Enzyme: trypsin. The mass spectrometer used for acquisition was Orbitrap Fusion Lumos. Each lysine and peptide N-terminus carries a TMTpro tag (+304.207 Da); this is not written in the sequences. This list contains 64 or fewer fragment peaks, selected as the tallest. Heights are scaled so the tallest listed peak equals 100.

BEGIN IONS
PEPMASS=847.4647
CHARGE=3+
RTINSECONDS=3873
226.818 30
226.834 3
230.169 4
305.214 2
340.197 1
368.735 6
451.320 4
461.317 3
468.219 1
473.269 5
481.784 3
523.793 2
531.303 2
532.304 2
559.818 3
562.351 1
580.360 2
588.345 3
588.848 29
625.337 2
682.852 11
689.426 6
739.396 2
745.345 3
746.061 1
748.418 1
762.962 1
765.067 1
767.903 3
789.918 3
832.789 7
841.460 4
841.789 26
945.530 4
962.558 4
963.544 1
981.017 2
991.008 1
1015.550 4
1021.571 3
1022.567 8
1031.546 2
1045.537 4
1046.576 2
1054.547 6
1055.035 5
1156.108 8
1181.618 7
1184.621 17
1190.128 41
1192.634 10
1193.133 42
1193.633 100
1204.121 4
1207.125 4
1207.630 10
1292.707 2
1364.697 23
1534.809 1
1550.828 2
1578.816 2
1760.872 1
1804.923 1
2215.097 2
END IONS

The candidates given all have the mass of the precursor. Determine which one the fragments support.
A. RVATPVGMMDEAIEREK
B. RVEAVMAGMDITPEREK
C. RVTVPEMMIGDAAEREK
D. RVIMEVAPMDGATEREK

Answer: B (RVEAVMAGMDITPEREK). In terms of matched b and y ions, the counts are 8 for A, 22 for B, 9 for C and 8 for D.

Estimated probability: 0.99
Fragment assignments: y1 (451.32), y2 (580.36), y3^2+ (368.74), y5 (962.56), y5^2+ (481.78), y6^2+ (532.30), y7^2+ (588.85), y11 (1550.83), y15^2+ (991.01), b1 (461.32), b3 (689.43), b7^2+ (531.30), b8^2+ (559.82), b9^2+ (625.34), b10 (1364.70), b10^2+ (682.85), b11^2+ (739.40), b12 (1578.82), b12^2+ (789.92), b14 (1804.92), b15^2+ (981.02), b16^2+ (1045.54), y2-H2O (562.35), y5-NH3 (945.53), y5-NH3^2+ (473.27), y6-NH3 (1046.58), y6-NH3^2+ (523.79), precursor-H2O^3+ (841.46), precursor-NH3^3+ (841.79), whole tag (305.21)